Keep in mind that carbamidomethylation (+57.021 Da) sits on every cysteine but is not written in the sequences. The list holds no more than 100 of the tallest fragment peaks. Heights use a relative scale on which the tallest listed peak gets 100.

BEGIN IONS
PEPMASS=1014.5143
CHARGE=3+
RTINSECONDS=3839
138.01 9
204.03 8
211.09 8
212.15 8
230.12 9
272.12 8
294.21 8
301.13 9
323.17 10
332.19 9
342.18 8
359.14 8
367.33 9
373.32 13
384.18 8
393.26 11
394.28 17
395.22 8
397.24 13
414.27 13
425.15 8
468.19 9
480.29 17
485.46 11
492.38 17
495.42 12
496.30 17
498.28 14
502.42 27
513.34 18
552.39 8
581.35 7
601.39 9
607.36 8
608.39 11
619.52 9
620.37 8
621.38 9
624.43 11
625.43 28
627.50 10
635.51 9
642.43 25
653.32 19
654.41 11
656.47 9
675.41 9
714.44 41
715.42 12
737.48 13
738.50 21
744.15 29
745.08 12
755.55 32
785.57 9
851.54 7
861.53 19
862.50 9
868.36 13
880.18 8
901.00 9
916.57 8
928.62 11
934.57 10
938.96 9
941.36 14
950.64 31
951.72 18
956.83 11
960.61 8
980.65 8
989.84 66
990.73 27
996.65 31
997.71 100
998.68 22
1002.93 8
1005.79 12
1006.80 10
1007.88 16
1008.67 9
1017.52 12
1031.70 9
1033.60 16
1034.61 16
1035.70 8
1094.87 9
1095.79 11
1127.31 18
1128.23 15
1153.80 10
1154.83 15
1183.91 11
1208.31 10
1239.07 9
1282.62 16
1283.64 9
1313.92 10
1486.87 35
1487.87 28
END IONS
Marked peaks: {"y4": 480.29, "y6 +PH": 714.44, "y7 +F": 861.53, "y8 +V": 960.61, "y9 +A": 1031.70, "y13": 1486.87, "y13^2": 744.15, "y17^2": 941.36, "y18^2 +P": 989.84, "y21^2 +SEN": 1154.83, "b12^2": 581.35, "y18-18^2": 980.65, "b3-18": 332.19, "a4": 393.26, "b10 or b28-18^3": 950.64, "y6 iso1": 715.42, "y7 iso1": 862.50, "y13 iso1": 1487.87}
Ranked matches:
1. FTTAGAQGSENPPVVVPTEQAVFPHPHAR - probable
Modifications: none
Calculated mass: 3040.5155 Da
Bond coverage: 9 of 28
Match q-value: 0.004
Source protein: Uncharacterized protein (TGME49_225020, S8G5Q1)
Position in protein: 347-375
Organism: Toxoplasma gondii

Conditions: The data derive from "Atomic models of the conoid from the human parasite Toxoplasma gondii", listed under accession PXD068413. Source species: Toxoplasma gondii. Digestion enzyme: trypsin. Mass spectrometer used: Orbitrap Eclipse. The fragment scans are low resolution (about ±0.5 m/z).